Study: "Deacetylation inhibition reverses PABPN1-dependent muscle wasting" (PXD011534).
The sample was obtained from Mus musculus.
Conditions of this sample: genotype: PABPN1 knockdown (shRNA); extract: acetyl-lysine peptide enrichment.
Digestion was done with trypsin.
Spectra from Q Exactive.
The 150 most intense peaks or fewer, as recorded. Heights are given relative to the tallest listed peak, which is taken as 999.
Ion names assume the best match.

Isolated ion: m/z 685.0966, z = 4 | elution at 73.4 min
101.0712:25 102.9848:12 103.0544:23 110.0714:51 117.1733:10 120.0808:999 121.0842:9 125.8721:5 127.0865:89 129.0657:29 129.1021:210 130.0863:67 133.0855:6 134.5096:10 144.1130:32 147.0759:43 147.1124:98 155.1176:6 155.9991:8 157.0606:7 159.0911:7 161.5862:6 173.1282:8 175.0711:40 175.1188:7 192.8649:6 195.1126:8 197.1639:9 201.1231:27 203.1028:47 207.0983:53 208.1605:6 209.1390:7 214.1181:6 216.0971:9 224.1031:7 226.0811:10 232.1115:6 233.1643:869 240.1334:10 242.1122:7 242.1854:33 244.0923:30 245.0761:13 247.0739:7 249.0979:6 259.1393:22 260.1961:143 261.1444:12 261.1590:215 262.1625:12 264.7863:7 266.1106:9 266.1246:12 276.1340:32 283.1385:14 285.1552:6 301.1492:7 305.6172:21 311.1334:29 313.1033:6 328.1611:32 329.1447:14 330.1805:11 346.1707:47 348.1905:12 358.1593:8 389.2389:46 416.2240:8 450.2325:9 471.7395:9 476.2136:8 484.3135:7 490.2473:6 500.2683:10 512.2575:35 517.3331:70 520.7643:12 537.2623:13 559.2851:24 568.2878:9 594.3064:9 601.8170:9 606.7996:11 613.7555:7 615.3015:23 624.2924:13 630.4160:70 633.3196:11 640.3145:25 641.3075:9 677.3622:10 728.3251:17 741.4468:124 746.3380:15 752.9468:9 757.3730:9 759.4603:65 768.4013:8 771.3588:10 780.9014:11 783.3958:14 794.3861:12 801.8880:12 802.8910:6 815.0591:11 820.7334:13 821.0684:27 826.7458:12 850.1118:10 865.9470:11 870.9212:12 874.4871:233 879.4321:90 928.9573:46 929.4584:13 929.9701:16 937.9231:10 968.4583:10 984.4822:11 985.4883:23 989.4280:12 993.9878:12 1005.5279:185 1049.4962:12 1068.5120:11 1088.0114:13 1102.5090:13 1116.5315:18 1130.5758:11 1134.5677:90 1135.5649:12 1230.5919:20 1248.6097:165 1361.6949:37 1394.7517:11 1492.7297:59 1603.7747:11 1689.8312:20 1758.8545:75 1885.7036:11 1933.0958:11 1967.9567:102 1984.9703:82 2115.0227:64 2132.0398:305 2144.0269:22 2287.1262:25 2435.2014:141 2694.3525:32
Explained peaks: y1 at 147.1124, y2 at 260.1961, y3 at 389.2389, y4 at 517.3331, y5 at 630.4160, y6 at 759.4603, y7 at 874.4871, y8 at 1005.5279, y9 at 1134.5677, y10 at 1248.6097, y11 at 1361.6949, y12 at 1492.7297, y14²⁺ at 879.4321, y15²⁺ at 928.9573, y16 at 1984.9703, y17 at 2132.0398, b2 at 261.1590, b3 at 348.1905, b9²⁺ at 559.2851, y1-H2O at 129.1021, y1-NH3 at 130.0863, y2-H2O at 242.1854, y6-H2O at 741.4468, y10-H2O at 1230.5919, y13-H2O²⁺ at 801.8880, y14-NH3²⁺ at 870.9212, y16-NH3 at 1967.9567, y16-NH3²⁺ at 984.4822, y17-NH3 at 2115.0227, b3-H2O at 330.1805, b18-NH3²⁺ at 1102.5090, a2 at 233.1643, internal-SS-CO at 147.0759, internal-SS-H2O at 157.0606, internal-LS-CO at 173.1282, internal-SS at 175.0711, internal-LS at 201.1231, internal-NE-CO at 216.0971, internal-NE-H2O at 226.0811, internal-NE at 244.0923, internal-DE at 245.0761, internal-MD at 247.0739, internal-SK[Carbamyl] at 259.1393, internal-HQ at 266.1246, internal-FQ at 276.1340, internal-SSK[Carbamyl]-H2O at 328.1611, internal-SSK[Carbamyl] at 346.1707, internal-DEL at 358.1593, internal-LKEL at 484.3135, internal-ELKE at 500.2683, internal-FQVH at 512.2575, imm(Q) at 101.0712, imm(H) at 110.0714, imm(F) at 120.0808, imm(F) iso1 at 121.0842, b2 iso1 at 262.1625, y15²⁺ iso1 at 929.4584, y9 iso1 at 1135.5649
Proposed peptides: {"FLSSK[Carbamyl]FQVHQMLNEMDELKELK": 0.90}
Molecular formula: C121H193N31O37S2
Precursor error: -1.5 ppm
Backbone bonds with an ion: 19 of 21
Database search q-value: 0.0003
Protein: AMP deaminase 1 (Ampd1, Q3V1D3)
Protein positions: 264-285
Species: Mus musculus
Measured neutral mass: 2736.357 Da
Order taken from the database: F1-L2, S4-K5